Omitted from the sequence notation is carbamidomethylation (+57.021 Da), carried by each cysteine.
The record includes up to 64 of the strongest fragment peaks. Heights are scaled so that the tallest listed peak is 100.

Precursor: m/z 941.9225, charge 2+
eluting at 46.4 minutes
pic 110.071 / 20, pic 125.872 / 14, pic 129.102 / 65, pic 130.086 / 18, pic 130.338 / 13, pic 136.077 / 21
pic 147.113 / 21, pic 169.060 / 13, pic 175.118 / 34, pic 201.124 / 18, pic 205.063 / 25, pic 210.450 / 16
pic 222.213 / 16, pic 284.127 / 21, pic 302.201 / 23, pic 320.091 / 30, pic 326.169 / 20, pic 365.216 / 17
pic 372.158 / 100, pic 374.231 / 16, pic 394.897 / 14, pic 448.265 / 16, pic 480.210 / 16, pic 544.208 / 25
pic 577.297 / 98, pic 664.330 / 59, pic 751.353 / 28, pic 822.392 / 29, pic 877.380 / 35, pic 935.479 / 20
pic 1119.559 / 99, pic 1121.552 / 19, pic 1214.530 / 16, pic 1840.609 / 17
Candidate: ELM[Oxidation]GDSDPSLASSPDAFK 90%
Mods: oxidation on M3
Elemental formula: C79H123N19O32S
Bonds covered: 9 of 17
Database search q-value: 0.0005
From protein: Uncharacterized protein (PHATRDRAFT_48468, B7G789)
Residues: 328-345
Organism: Phaeodactylum tricornutum
Observed mass: 1881.830 Da
Order not shown by the fragments: L2-D7, P8-S9, P14-D15, A16-F17
Fragment ions:
- 129.10: y(1)-H2O
- 130.09: y(1)-NH3
- 147.11: y(1)
- 201.12: int SL
- 205.06: int M[Oxidation]G
- 320.09: int M[Oxidation]GD
- 326.17: b(3)-CH4SO
- 365.22: y(3)
- 372.16: b(3)-H2O
- 544.21: b(5)-H2O
- 577.30: y(5)
- 664.33: y(6)
- 751.35: y(7)
- 822.39: y(8)
- 877.38: y(17)(2+)
- 935.48: y(9)
- 1119.56: y(11)

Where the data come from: The origin of the sample is Phaeodactylum tricornutum. Conditions of this sample: strain: Pt1 CCMP2561; material: cells; time: 7 days. Protease used: trypsin. Tandem mass spectra were obtained on Q Exactive HF by means of HCD fragmentation.